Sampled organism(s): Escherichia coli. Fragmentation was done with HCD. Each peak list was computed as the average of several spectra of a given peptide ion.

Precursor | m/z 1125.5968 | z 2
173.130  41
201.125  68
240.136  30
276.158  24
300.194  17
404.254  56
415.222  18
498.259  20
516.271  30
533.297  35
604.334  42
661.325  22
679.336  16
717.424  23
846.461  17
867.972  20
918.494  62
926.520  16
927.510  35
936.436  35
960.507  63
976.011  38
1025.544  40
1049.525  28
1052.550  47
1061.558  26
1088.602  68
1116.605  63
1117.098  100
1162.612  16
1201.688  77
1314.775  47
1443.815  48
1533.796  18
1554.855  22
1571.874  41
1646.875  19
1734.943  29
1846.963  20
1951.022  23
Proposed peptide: SLVDTYQEILKNELAEKEK (99%)
Share of listed intensity explained: 93%
Peak identities: 173.130: a(2) | 201.125: b(2) | 276.158: y(2) | 300.194: b(3) | 404.254: y(3) | 415.222: b(4) | 498.259: b(5)-H2O | 516.271: b(5) | 533.297: y(4) | 604.334: y(5) | 661.325: b(6)-H2O | 679.336: b(6) | 717.424: y(6) | 846.461: y(7) | 867.972: y(14)(2+) | 918.494: y(15)(2+) | 936.436: b(8) | 960.507: y(8) | 976.011: y(16)(2+) | 1025.544: y(17)(2+) | 1049.525: b(9) | 1052.550: b(18)(2+) | 1088.602: y(9) | 1116.605: precursor-H2O(2+) | 1117.098: precursor-NH3(2+) | 1162.612: b(10) | 1201.688: y(10) | 1314.775: y(11) | 1443.815: y(12) | 1533.796: b(13) | 1554.855: y(13)-NH3 | 1571.874: y(13) | 1646.875: b(14) | 1734.943: y(14) | 1846.963: b(16) | 1951.022: y(16)